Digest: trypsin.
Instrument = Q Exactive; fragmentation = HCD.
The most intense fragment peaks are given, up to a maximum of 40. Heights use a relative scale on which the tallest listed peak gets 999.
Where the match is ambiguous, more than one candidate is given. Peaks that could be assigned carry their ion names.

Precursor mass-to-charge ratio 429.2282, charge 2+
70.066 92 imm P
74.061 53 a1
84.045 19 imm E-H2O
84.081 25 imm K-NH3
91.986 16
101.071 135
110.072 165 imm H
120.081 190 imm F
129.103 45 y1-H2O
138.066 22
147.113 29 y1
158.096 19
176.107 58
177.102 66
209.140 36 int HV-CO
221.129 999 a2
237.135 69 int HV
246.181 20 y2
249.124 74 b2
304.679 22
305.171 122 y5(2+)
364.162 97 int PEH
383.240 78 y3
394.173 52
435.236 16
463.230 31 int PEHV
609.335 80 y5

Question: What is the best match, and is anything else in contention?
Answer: {"TFPEHVK": 0.90}